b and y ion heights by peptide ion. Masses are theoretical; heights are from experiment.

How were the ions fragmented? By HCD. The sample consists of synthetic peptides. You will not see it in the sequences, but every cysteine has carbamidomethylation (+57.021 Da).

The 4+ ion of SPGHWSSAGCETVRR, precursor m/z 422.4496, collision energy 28
175.119 | 69 (y1)
185.092 | 59 (b2)
190.090 | 8 (b4^2)
266.172 | 59 (y4^2)
283.130 | 132 (b5^2)
293.148 | 29 (y7^3)
316.828 | 26 (y8^3)
326.646 | 43 (b6^2)
330.693 | 30 (y5^2)
345.838 | 26 (y9^3)
370.162 | 11 (b7^2)
374.849 | 4 (y10^3)
379.172 | 89 (b4)
405.680 | 11 (b8^2)
410.708 | 76 (y6^2)
430.288 | 6 (y3)
436.875 | 18 (y11^3)
439.219 | 542 (y7^2)
474.738 | 458 (y8^2)
482.562 | 383 (y12^3)
501.569 | 626 (y13^3)
504.893 | 33 (b14^3)
518.254 | 829 (y9^2)
531.336 | 11 (y4)
533.920 | 1000 (y14^3)
561.770 | 717 (y10^2)
565.252 | 29 (b5)
652.284 | 22 (b6)
654.809 | 547 (y11^2)
723.339 | 28 (y12^2)
739.316 | 12 (b7)
751.849 | 36 (y13^2)

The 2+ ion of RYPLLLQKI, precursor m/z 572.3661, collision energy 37
132.102 | 27 (y1)
260.197 | 254 (y2)
320.172 | 105 (b2)
378.742 | 15 (b6^2)
388.255 | 20 (y3)
417.224 | 15 (b3)
530.309 | 399 (b4)
643.393 | 1000 (b5)
756.477 | 639 (b6)
884.535 | 442 (b7)
1012.630 | 31 (b8)

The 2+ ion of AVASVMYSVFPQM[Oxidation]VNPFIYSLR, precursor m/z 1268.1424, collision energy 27
329.182 | 51 (b4)
375.235 | 86 (y3)
428.250 | 103 (b5)
538.298 | 144 (y4)
559.291 | 80 (b6)
722.354 | 81 (b7)
809.386 | 62 (b8)
814.419 | 95 (y13^2)
895.504 | 109 (y7)
1009.547 | 106 (y8)
1480.762 | 1000 (y12)
1627.830 | 412 (y13)
1726.899 | 102 (y14)
1813.931 | 127 (y15)

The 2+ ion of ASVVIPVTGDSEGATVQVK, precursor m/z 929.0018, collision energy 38
147.113 | 71 (y1)
159.076 | 89 (b2)
246.181 | 83 (y2)
258.145 | 916 (b3)
357.213 | 1000 (b4)
374.240 | 146 (y3)
470.297 | 19 (b5)
473.308 | 135 (y4)
574.356 | 185 (y5)
645.393 | 59 (y6)
694.357 | 69 (y14^2)
702.414 | 247 (y7)
831.457 | 57 (y8)
918.489 | 220 (y9)
1033.516 | 22 (y10)
1090.537 | 133 (y11)
1191.585 | 238 (y12)
1290.654 | 41 (y13)
1387.706 | 416 (y14)

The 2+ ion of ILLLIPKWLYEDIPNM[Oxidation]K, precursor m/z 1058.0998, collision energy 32
147.113 | 8 (y1)
227.175 | 490 (b2)
294.148 | 65 (y2)
340.259 | 1000 (b3)
408.191 | 38 (y3)
453.344 | 506 (b4)
505.244 | 439 (y4)
566.428 | 65 (b5)
618.328 | 130 (y5)
726.863 | 7 (y11^2)
733.355 | 23 (y6)
775.390 | 91 (y12^2)
831.932 | 14 (y13^2)
862.398 | 31 (y7)
888.474 | 8 (y14^2)
945.016 | 13 (y15^2)
977.655 | 31 (b8)
1025.461 | 38 (y8)
1090.739 | 17 (b9)
1138.545 | 31 (y9)
1253.802 | 7 (b10)
1324.624 | 30 (y10)
1452.719 | 10 (y11)
1497.872 | 58 (b12)
1549.772 | 227 (y12)
1610.956 | 27 (b13)
1662.856 | 15 (y13)
1775.940 | 7 (y14)

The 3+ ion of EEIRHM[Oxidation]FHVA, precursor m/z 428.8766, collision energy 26
189.123 | 778 (y2)
237.129 | 51 (y4^2)
259.092 | 172 (b2)
326.182 | 149 (y3)
333.172 | 64 (b5^2)
379.176 | 61 (y6^2)
406.690 | 48 (b6^2)
457.227 | 536 (y7^2)
473.251 | 116 (y4)
480.224 | 101 (b7^2)
513.769 | 1000 (y8^2)
528.278 | 112 (b4)
548.753 | 883 (b8^2)
578.290 | 424 (y9^2)
598.287 | 193 (b9^2)
620.286 | 173 (y5)
665.337 | 96 (b5)
757.345 | 80 (y6)
812.372 | 63 (b6)
913.446 | 99 (y7)
959.440 | 166 (b7)

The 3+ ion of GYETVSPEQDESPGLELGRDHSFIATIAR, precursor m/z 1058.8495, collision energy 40
175.119 | 822 (y1)
221.092 | 1000 (b2)
246.156 | 189 (y2)
350.135 | 292 (b3)
359.240 | 76 (y3)
451.182 | 230 (b4)
460.288 | 98 (y4)
531.325 | 165 (y5)
644.409 | 99 (y6)
672.363 | 44 (y12^2)
728.905 | 220 (y13^2)
791.477 | 90 (y7)
878.509 | 203 (y8)
927.005 | 348 (y17^2)
970.521 | 259 (y18^2)
1015.568 | 636 (y9)
1035.042 | 267 (y19^2)
1092.556 | 57 (y20^2)
1130.595 | 124 (y10)
1156.585 | 66 (y21^2)
1269.633 | 164 (y23^2)

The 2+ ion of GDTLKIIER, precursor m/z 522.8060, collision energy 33
173.056 | 61 (b2)
175.119 | 256 (y1)
274.103 | 549 (b3)
304.162 | 85 (y2)
329.716 | 199 (y5^2)
371.229 | 2 (b7^2)
386.258 | 138 (y6^2)
387.187 | 94 (b4)
417.246 | 365 (y3)
436.782 | 567 (y7^2)
494.295 | 102 (y8^2)
515.282 | 27 (b5)
530.330 | 1000 (y4)
628.366 | 93 (b6)
658.425 | 896 (y5)
741.451 | 27 (b7)
771.509 | 186 (y6)
870.493 | 22 (b8)
872.556 | 58 (y7)

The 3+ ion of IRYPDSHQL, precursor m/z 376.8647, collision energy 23
132.102 | 110 (y1)
135.600 | 5 (b2^2)
217.132 | 54 (b3^2)
242.629 | 5 (y4^2)
260.160 | 88 (y2)
265.658 | 14 (b4^2)
270.192 | 384 (b2)
323.171 | 176 (b5^2)
348.669 | 211 (y6^2)
366.687 | 9 (b6^2)
397.219 | 76 (y3)
430.201 | 39 (y7^2)
433.256 | 1000 (b3)
435.217 | 159 (b7^2)
484.251 | 361 (y4)
499.246 | 404 (b8^2)
508.251 | 743 (y8^2)
599.278 | 367 (y5)
645.336 | 90 (b5)
696.331 | 97 (y6)
732.367 | 67 (b6)
859.394 | 6 (y7)
869.426 | 67 (b7)

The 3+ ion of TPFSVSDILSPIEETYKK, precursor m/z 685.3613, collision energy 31
147.113 | 135 (y1)
199.108 | 125 (b2)
275.208 | 38 (y2)
346.176 | 70 (b3)
433.208 | 61 (b4)
438.271 | 57 (y3)
455.748 | 23 (y7^2)
504.274 | 1000 (y8^2)
532.277 | 42 (b5)
539.319 | 77 (y4)
547.790 | 452 (y9^2)
604.332 | 58 (y10^2)
619.309 | 36 (b6)
660.874 | 32 (y11^2)
668.361 | 105 (y5)
718.388 | 37 (y12^2)
734.336 | 425 (b7)
761.904 | 93 (y13^2)
797.404 | 323 (y6)
811.438 | 72 (y14^2)
847.420 | 516 (b8)
854.954 | 140 (y15^2)
910.488 | 159 (y7)
928.488 | 111 (y16^2)
960.504 | 95 (b9)
977.014 | 16 (y17^2)
1007.541 | 690 (y8)
1047.536 | 26 (b10)
1094.573 | 395 (y9)
1207.657 | 106 (y10)

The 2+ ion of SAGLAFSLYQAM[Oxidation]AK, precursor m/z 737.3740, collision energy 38
147.113 | 64 (y1)
159.076 | 361 (b2)
216.098 | 1000 (b3)
218.150 | 112 (y2)
329.182 | 154 (b4)
365.185 | 230 (y3)
400.219 | 85 (b5)
436.222 | 236 (y4)
564.281 | 106 (y5)
573.287 | 2 (y10^2)
634.320 | 5 (b7)
727.344 | 103 (y6)
840.428 | 34 (y7)
927.460 | 78 (y8)
1074.529 | 51 (y9)
1145.566 | 40 (y10)

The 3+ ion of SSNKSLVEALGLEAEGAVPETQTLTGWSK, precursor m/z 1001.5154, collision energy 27
147.113 | 48 (y1)
234.145 | 86 (y2)
417.209 | 27 (b4)
420.224 | 20 (y3)
458.740 | 20 (b9^2)
477.246 | 78 (y4)
543.793 | 78 (b11^2)
578.293 | 111 (y5)
600.335 | 33 (b12^2)
617.325 | 59 (b6)
624.317 | 390 (y11^2)
664.856 | 70 (b13^2)
673.851 | 62 (y12^2)
691.377 | 88 (y6)
700.375 | 53 (b14^2)
716.394 | 114 (b7)
764.896 | 49 (b15^2)
792.425 | 62 (y7)
793.407 | 108 (b16^2)
828.926 | 71 (b17^2)
845.436 | 79 (b8)
878.460 | 47 (b18^2)
916.473 | 88 (b9)
920.484 | 33 (y8)
987.494 | 42 (y19^2)
1021.531 | 81 (y9)
1029.557 | 108 (b10)
1086.579 | 85 (b11)
1150.574 | 46 (y10)
1199.663 | 59 (b12)
1247.627 | 1000 (y11)
1328.706 | 48 (b13)
1346.695 | 99 (y12)
1474.754 | 62 (y14)
1656.844 | 30 (b17)
1755.912 | 33 (b18)

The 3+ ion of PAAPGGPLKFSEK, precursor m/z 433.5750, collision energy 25
147.113 | 109 (y1)
169.097 | 257 (b2)
240.134 | 191 (b3)
255.632 | 1 (y4^2)
276.155 | 14 (y2)
319.679 | 22 (y5^2)
337.187 | 4 (b4)
363.187 | 29 (y3)
394.208 | 16 (b5)
395.235 | 2 (b9^2)
424.747 | 69 (y7^2)
451.230 | 158 (b6)
453.258 | 30 (y8^2)
468.769 | 9 (b10^2)
481.769 | 44 (y9^2)
510.256 | 102 (y4)
512.285 | 13 (b11^2)
530.295 | 1000 (y10^2)
565.814 | 495 (y11^2)
576.806 | 27 (b12^2)
601.332 | 333 (y12^2)
638.351 | 66 (y5)
661.367 | 38 (b8)
751.435 | 25 (y6)
789.462 | 4 (b9)
848.488 | 17 (y7)
905.509 | 12 (y8)
962.531 | 33 (y9)
1059.583 | 16 (y10)

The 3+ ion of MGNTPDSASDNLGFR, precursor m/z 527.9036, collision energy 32
175.119 | 137 (y1)
189.069 | 29 (b2)
246.650 | 14 (y4^2)
303.112 | 32 (b3)
322.187 | 90 (y2)
379.209 | 1000 (y3)
492.293 | 293 (y4)
589.775 | 13 (y11^2)
606.336 | 281 (y5)
616.240 | 11 (b6)
721.363 | 226 (y6)
808.395 | 317 (y7)
879.432 | 34 (y8)
966.464 | 23 (y9)
1081.491 | 24 (y10)
1178.544 | 11 (y11)